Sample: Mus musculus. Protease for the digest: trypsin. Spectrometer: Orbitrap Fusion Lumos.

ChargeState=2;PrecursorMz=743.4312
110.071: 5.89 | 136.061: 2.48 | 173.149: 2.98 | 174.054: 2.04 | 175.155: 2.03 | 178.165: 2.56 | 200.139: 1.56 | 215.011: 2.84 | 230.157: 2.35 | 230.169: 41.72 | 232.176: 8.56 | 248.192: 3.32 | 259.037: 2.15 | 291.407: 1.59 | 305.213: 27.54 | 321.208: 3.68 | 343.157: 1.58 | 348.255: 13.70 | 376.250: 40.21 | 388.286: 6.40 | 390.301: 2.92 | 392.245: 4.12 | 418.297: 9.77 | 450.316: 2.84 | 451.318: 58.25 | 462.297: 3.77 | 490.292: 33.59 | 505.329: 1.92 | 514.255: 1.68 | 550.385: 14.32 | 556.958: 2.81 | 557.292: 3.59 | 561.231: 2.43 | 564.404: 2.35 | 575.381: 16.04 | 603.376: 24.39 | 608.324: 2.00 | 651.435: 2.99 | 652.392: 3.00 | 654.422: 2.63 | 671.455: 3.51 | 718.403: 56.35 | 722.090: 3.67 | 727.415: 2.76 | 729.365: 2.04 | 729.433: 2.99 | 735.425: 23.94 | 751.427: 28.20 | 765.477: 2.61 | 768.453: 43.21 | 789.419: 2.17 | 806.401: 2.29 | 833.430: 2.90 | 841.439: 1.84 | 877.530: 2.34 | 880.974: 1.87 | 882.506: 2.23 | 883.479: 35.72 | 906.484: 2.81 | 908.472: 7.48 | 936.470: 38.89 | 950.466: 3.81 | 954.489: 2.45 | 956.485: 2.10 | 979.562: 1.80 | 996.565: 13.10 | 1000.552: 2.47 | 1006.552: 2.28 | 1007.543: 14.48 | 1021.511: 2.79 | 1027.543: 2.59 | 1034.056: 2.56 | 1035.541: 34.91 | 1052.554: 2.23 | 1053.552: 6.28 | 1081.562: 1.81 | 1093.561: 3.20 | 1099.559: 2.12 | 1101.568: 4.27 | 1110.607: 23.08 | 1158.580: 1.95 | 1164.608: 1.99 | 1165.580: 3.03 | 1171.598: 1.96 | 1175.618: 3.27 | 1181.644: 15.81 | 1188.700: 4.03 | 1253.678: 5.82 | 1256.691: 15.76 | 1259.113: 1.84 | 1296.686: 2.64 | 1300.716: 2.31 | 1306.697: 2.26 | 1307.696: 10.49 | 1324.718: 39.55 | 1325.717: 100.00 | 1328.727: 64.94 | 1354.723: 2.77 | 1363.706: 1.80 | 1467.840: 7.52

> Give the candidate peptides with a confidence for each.
[+304.2071]-ANIDW[+31.9898]VK[+304.2071]
Reliability: 0.90
Could also be: -

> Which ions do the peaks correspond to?
y1 = 451.318 | y2 = 550.385 | y3 = 768.453 | y4 = 883.479 | y5 = 996.565 | y6 = 1110.607 | b1 = 376.250 | b2 = 490.292 | b3 = 603.376 | b4 = 718.403 | b5 = 936.470 | b6 = 1035.541 | y3-NH3 = 751.427 | a1 = 348.255 | a2 = 462.297 | a3 = 575.381 | a5 = 908.472 | a6 = 1007.543 | internal-NID = 343.157 | internal-NIDW[+31.9898] = 561.231 | whole tag = 305.213

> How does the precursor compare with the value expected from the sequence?
Against the calculated m/z of 743.4315, the error is -0.4 ppm.